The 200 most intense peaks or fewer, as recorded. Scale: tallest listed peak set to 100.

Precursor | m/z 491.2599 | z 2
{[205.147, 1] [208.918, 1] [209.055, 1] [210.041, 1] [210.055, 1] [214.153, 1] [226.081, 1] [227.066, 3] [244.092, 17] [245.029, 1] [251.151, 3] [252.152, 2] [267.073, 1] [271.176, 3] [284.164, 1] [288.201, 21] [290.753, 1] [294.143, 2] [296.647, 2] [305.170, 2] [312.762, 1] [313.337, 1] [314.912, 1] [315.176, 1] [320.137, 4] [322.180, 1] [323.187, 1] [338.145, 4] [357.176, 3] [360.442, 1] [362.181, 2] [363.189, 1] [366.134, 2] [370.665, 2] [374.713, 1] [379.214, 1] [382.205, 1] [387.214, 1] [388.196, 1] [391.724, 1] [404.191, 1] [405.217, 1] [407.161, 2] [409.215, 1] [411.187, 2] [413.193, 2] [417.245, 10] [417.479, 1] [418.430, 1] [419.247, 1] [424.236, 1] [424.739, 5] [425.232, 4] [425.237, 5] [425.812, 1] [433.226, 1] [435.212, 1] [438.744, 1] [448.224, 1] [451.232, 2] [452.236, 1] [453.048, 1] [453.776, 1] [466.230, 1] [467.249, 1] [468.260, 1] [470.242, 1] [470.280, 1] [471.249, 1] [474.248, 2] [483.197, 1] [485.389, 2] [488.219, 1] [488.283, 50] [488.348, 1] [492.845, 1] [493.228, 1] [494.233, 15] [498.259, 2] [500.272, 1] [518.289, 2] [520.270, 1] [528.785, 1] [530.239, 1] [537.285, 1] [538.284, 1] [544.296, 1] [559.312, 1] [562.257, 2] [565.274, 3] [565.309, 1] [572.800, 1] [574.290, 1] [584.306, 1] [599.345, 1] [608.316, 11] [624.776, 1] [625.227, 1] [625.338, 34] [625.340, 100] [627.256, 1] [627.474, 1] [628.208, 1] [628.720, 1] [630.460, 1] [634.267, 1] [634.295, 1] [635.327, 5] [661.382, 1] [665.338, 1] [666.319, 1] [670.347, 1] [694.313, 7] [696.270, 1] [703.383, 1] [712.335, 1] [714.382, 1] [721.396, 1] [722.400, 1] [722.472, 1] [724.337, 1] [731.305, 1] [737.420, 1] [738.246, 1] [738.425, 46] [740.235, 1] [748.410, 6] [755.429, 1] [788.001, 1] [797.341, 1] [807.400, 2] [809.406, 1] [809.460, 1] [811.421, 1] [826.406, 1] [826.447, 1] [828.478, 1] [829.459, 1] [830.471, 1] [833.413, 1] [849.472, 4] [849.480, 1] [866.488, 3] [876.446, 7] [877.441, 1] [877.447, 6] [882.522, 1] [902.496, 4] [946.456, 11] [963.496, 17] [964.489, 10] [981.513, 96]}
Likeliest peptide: DQIHAEIR, probability 0.99
Modifications: none; Monoisotopic mass: 980.5039 Da; Precursor mass error: +1.3 ppm; From protein: UrcA family protein (CCNA_03896, A0A0H3IA78); Observed mass: 980.505 Da; Order not fixed by the main ion series: none
Matched peaks:
| m/z | ion |
|---|---|
| 226.08 | b2-18 |
| 227.07 | b2-17 |
| 244.09 | b2 |
| 251.15 | int IH |
| 271.18 | y2-17 |
| 288.20 | y2 |
| 320.14 | int HAE-18 |
| 338.15 | int HAE |
| 357.18 | b3 |
| 417.25 | y3 |
| 424.74 | y7-18^2 |
| 425.23 | y7-17^2 |
| 425.24 | y7-18^2 13C |
| 451.23 | int IHAE |
| 452.24 | int IHAE 13C |
| 471.25 | y4-17 |
| 488.28 | y4 |
| 494.23 | b4 |
| 565.27 | b5 |
| 608.32 | y5-17 |
| 625.34 | y5 |
| 666.32 | a6 |
| 694.31 | b6 |
| 721.40 | y6-17 |
| 722.40 | y6-17 13C |
| 738.43 | y6 |
| 807.40 | b7 |
| 866.49 | y7 |
| 981.51 | p |

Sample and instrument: The sample derives from Caulobacter vibrioides NA1000. Sample conditions: strain: NA1000; medium: PYE. Digestion was done with trypsin. The measurements were made on timsTOF Pro.